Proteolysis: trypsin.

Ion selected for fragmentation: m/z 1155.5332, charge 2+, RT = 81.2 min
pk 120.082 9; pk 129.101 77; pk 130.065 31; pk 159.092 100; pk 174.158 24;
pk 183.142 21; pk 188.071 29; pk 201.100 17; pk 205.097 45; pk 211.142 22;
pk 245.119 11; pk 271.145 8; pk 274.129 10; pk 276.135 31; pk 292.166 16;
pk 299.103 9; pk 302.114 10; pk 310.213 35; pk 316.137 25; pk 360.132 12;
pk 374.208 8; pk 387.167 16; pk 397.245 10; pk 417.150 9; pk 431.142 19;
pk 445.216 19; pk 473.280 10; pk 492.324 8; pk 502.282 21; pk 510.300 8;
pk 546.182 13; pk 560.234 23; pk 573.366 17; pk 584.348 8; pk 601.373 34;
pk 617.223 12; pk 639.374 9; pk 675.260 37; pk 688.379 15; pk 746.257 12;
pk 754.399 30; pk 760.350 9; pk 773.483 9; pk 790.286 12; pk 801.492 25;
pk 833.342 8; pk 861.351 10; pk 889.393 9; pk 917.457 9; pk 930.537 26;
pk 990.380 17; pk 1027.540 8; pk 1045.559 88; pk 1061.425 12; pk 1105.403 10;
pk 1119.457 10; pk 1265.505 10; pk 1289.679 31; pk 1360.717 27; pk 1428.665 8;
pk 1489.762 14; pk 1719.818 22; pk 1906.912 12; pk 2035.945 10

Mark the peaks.
mz,ion
205.097,y1
276.135,y2
1265.505,y10
292.166,b2
601.373,b5
801.492,b7
930.537,b8
1045.559,b9
1289.679,b11
1360.717,b12
1489.762,b13
1719.818,b15
387.167,y3-H2O
584.348,b5-NH3
1027.540,b9-H2O
310.213,internal PIV
374.208,internal YPI
397.245,internal PIVS
431.142,internal AEDD
473.280,internal YPIV
546.182,internal EDDW
560.234,internal PFAED
639.374,internal PIVSIE
675.260,internal PFAEDD
120.082,imm F
159.092,imm W

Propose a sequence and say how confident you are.
  KYPIVSIEDPFAEDDWEAW (confidence 0.99)

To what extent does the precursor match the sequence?
Theoretical m/z 1155.5337; mass error -0.4 ppm.

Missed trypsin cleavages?
Cleavage did not occur after K1; the total is 1.

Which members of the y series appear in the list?
y1, y2 and y10.